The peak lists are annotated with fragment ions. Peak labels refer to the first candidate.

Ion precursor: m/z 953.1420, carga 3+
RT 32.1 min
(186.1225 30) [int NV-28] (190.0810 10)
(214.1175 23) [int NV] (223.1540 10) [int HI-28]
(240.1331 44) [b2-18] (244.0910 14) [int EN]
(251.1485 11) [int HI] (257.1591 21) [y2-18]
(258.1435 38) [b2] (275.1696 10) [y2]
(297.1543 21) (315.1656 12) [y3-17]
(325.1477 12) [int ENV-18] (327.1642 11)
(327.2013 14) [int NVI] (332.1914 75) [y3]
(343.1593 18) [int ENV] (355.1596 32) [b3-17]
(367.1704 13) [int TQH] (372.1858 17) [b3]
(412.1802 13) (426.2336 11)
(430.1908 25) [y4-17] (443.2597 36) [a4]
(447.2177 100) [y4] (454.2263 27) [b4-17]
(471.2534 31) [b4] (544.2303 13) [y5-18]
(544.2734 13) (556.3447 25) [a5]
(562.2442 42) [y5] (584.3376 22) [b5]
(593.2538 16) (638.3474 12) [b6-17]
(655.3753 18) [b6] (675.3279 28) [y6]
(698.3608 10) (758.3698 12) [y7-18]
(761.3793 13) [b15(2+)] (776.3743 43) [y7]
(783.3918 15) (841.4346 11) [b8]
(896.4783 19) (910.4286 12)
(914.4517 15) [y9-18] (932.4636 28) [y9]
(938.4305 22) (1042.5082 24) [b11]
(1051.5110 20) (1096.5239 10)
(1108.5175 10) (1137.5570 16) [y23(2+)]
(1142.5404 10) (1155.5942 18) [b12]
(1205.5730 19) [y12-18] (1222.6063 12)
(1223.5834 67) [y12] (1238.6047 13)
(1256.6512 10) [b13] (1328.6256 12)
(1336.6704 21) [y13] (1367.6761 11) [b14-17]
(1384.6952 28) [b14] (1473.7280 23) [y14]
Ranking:
  KENVIAGESGGITQHIGAYGVTLDN(deam)GQK (confidence 99%)
Mods: deamidation on N25
Elemental formula: C122H197N35O44
Monoisotopic mass: 2856.4254 Da
Error: -7.4 ppm
Intensity explained: 81%
Bonds covered: 19 of 27
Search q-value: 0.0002
Observed mass: 2856.404 Da

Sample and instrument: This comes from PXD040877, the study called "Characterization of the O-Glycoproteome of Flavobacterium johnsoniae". The biological source of the sample is Flavobacterium johnsoniae UW101. Sample details: strain: UW101; material: soluble fraction; extract: SDS-PAGE gel bands, trypsin digest. Protease for the digest: trypsin. The mass spectrometer used for acquisition was Orbitrap Fusion Lumos.